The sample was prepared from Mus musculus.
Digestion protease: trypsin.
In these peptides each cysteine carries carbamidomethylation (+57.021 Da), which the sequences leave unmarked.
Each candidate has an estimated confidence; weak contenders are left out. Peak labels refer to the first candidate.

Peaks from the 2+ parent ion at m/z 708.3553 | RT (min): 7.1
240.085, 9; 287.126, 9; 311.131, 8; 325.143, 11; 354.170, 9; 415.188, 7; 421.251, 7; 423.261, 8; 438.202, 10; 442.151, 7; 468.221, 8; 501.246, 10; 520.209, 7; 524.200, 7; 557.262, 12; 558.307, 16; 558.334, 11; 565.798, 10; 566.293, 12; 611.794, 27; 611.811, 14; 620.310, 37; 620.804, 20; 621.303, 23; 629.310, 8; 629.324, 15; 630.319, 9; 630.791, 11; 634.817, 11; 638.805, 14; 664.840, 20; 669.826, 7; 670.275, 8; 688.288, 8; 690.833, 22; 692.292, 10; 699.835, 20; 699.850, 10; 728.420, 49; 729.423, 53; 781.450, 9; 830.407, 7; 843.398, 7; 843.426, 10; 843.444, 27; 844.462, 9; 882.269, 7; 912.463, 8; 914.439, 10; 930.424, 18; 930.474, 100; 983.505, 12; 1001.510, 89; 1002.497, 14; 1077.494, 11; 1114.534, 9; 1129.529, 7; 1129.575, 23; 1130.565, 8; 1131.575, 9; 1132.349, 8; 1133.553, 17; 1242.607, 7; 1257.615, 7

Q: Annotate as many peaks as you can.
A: 421.251 [y3 +FVR] | 558.307 [y4 +H] | 728.420 [y6 +GL] | 843.444 [y7 +D] | 930.474 [y8 +S] | 1001.510 [y9 +A] | 1129.575 [y10 +Q] | 1257.615 [y11 +Q] | 629.324 [y11++] | 664.840 [y12++ +A] | 415.188 [b4] | 688.288 [b7 +ASD] | 621.303 [b12++] | 912.463 [y8-H2O] | 983.505 [y9-H2O] | 620.310 [y11-H2O++] | 620.804 [y11-NH3++] | 468.221 [b5-H2O] | 670.275 [b7-H2O] | 699.835 [p-NH3++]

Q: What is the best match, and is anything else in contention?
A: SAQQASDGLHFVR [very strong]

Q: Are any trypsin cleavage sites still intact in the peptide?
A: Missed sites: 0.

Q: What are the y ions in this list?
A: y3, y4, y6, y7, y8, y9, y10, y11 and y12.

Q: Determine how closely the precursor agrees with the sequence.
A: The error is +0.5 ppm, given a calculated m/z of 708.3549.